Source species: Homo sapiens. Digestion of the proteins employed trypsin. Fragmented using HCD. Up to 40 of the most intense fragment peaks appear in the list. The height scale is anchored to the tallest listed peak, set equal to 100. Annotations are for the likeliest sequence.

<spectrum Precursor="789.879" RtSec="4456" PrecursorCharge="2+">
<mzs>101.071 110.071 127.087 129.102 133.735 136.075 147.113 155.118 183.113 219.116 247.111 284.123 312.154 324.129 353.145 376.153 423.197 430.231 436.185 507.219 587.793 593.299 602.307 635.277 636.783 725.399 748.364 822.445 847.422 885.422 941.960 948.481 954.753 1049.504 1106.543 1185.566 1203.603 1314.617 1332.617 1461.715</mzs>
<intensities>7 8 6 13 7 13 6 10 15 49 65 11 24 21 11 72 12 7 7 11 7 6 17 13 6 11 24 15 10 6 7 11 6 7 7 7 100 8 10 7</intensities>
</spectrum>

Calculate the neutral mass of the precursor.
The neutral mass is 1577.743 Da, from (m/z − 1.00728) × 2.

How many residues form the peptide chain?
Its length is 14 residues.

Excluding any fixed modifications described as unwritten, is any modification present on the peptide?
Yes, it has oxidation on M1 and carbamidomethylation on C12.

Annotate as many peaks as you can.
147.113,y1
436.185,y3
507.219,y4
635.277,y5
748.364,y6
847.422,y7
948.481,y8
1106.543,y10
1203.603,y11
602.307,y11++
247.111,b2
376.153,b3
129.102,y1-H2O
593.299,y11-H2O++
1314.617,y12-H2O
183.113,b2-CH4SO
312.154,b3-CH4SO
219.116,a2
284.123,int. EPG
101.071,imm(Q)

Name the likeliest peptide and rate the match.
M(ox)VEPGTTVLQAC(cam)EK
Posterior probability: 0.99

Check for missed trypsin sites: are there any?
Zero.